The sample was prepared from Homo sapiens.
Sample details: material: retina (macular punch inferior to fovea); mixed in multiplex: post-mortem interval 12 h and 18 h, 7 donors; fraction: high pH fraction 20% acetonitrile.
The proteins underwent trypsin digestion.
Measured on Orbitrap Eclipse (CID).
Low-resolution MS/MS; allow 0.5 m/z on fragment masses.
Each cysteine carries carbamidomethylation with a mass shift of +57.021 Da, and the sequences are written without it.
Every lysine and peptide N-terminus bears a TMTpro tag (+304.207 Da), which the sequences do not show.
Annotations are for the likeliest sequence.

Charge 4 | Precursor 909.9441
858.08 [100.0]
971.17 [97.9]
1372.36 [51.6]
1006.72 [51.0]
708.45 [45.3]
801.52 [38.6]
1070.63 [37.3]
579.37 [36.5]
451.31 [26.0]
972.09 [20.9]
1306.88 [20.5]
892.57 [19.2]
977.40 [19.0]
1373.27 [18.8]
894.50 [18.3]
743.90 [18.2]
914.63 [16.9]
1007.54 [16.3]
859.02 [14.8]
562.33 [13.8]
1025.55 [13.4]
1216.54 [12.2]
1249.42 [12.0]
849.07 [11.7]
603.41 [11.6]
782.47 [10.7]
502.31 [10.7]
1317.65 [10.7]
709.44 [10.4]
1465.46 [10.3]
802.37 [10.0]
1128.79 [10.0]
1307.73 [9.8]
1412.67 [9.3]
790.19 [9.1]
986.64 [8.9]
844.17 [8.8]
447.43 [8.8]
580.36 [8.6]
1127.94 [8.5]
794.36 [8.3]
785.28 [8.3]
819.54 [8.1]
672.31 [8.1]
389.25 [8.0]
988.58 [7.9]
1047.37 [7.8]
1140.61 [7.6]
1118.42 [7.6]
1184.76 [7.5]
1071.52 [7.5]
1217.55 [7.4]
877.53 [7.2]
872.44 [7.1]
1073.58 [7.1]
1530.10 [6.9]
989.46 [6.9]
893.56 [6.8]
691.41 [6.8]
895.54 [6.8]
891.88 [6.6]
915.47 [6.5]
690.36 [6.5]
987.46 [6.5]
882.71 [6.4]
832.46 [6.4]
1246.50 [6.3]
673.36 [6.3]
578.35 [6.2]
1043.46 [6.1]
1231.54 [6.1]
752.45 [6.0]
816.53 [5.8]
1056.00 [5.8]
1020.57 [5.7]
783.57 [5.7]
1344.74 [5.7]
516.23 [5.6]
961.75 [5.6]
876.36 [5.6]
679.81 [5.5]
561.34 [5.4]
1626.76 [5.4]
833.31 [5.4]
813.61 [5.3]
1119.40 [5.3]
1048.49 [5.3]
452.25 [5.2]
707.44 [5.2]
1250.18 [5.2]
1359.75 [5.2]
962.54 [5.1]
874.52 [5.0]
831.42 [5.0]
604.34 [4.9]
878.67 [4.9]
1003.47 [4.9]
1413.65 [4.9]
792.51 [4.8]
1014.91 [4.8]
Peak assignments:
451.31,y1
579.37,y2
708.45,y3
894.50,y4
1025.55,y5
1140.61,y6
679.81,b9++
743.90,b10++
801.52,b11++
858.08,b12++
914.63,b13++
971.17,b14++
1006.72,b15++
1070.63,b16++
1127.94,b17++
1184.76,b18++
1249.42,b19++
1306.88,b20++
1372.36,b21++
1465.46,b22++
561.34,y2-H2O
562.33,y2-NH3
691.41,y3-NH3
877.53,y4-NH3
1317.65,y19-H2O++
849.07,y11++ or b12-H2O++
452.25,y1 13C
580.36,y2 13C
709.44,y3 13C
878.67,y4-NH3 13C
895.54,y4 13C
Possible identities:
1. ADLHDEEDEQDILLAQDLEDMWEQK (prob. 99%)
Modifications: only the fixed ones | Formula: C144[13C]14H244N34[15N]4O57S | Monoisotopic mass: 3635.7434 Da | Mass error: +1.1 ppm | Bond coverage: 16 of 24 | From protein: Large ribosomal subunit protein mL46 (MRPL46, Q9H2W6) | Protein positions: 103-127 | Species: Homo sapiens